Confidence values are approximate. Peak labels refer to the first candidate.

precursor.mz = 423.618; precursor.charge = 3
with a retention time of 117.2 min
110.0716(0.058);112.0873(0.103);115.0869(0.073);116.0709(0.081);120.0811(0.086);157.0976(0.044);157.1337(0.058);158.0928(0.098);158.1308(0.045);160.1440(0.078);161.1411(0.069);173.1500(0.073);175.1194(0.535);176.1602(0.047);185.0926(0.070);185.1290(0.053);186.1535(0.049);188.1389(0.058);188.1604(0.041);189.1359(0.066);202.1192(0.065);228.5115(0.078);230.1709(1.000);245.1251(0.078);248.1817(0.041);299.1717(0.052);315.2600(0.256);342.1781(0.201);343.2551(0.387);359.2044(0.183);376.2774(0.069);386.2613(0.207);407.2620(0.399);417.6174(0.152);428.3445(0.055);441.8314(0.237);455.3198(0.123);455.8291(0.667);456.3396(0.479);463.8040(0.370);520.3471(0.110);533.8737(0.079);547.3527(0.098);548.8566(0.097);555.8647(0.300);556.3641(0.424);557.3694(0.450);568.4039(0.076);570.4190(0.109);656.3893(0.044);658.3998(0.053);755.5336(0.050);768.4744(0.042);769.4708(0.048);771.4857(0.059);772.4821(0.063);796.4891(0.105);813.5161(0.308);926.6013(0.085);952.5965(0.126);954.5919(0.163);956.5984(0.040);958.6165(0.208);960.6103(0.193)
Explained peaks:
intact tag	230.17
b4++	455.83
y1	175.12
b2	456.34
y5++	407.26
b1	343.26
y6++	463.80
y5	813.52
a1	315.26
y3-NH3	342.18
y3	359.20
prec-H2O+++	417.62
int PK[TMT6plex]	455.32
y5-NH3	796.49
immonium R-NH3	112.09
y1-NH3	158.09
y6	926.60
y2-NH3	245.13
int LPK[TMT6plex]	568.40
int PS	185.09
a2	428.34
int PS-CO	157.10
Top hit: [TMT6plex]-ILPK[TMT6plex]PSR (prob. 85%)
Modifications: a TMT 6/10/11-plex tag on the N-terminus and a TMT 6/10/11-plex tag on K4
Order not fixed by the main ion series: P3-K4, P5-S6

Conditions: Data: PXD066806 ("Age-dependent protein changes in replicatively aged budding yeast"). The specimen is from Saccharomyces cerevisiae. Experimental condition: strain: BY4743 (diploid); material: isolated nuclei. The proteins underwent trypsin digestion. Source instrument: Q Exactive.